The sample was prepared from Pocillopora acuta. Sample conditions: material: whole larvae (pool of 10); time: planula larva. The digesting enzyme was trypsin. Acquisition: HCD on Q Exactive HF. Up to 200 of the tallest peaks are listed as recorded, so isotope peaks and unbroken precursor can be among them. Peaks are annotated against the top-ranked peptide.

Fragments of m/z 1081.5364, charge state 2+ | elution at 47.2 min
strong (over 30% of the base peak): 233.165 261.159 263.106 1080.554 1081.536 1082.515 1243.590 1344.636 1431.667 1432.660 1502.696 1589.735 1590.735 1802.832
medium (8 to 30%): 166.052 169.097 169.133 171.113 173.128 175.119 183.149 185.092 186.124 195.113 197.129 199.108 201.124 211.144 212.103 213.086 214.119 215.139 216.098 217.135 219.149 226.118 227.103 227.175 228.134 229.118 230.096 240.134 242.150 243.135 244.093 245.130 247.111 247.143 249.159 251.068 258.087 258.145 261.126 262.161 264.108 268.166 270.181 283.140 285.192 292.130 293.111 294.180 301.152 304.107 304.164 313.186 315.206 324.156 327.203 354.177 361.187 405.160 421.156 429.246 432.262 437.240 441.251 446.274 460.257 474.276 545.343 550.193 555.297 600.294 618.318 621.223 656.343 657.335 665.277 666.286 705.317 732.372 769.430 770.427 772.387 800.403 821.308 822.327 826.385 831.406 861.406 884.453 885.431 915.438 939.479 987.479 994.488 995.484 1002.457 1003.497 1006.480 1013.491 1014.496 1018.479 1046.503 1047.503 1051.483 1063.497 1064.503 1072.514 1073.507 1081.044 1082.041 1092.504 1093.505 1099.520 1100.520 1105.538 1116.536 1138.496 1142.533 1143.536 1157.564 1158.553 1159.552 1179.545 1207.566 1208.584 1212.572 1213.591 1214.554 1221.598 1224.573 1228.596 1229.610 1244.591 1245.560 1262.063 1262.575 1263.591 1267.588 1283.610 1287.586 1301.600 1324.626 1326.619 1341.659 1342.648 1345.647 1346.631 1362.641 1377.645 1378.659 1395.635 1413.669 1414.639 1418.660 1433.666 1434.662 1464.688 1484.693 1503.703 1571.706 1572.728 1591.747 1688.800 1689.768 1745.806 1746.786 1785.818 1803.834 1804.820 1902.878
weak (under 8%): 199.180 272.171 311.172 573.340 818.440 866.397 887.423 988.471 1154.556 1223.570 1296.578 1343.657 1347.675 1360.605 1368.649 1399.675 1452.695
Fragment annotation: internal-VGG at 214.119; a2 at 233.165; internal-VSA-H2O at 240.134; internal-VSA at 258.145; b2 at 261.159; b2 13C at 262.161; y2 at 294.180; internal-GGVS at 301.152; internal-FVG at 304.164; internal-VGGV at 313.186; internal-FVGG at 361.187; y3 at 441.251; a5 at 446.274; b5 at 474.276; a6 at 545.343; y4 at 555.297; b6 at 573.340; y5 at 656.343; y6 at 769.430; b9 at 818.440; y7 at 884.453; y8 at 1013.491; y8 13C at 1014.496; prec-H2O++ at 1072.514; prec++ at 1081.536; prec++ 13C at 1082.041; y9 at 1142.533; y9 13C at 1143.536; y10 at 1243.590; y10 13C at 1244.591; y11-H2O at 1326.619; y11 at 1344.636; y11 13C at 1345.647; y12-H2O at 1413.669; y12-NH3 at 1414.639; y12 at 1431.667; y12 13C at 1432.660; y12 13C2 at 1433.666; y12 13C3 at 1434.662; y13-H2O at 1484.693; y13 at 1502.696; y13 13C at 1503.703; y14-H2O at 1571.706; y14 at 1589.735; y14 13C at 1590.735; y14 13C2 at 1591.747; y15 at 1688.800; y16 at 1745.806; y17-NH3 at 1785.818; y17 at 1802.832; y17 13C at 1803.834
Best candidate: IFVGGVSASTTEEDLTNFFK
How sure: secure, 99%
Elemental formula: C98H148N22O33
Precursor error: +0.2 ppm
Cleavages seen: 17 of 19
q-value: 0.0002
Precursor neutral mass: 2161.058 Da
Stretches of unproven order: I1-F2, F19-K20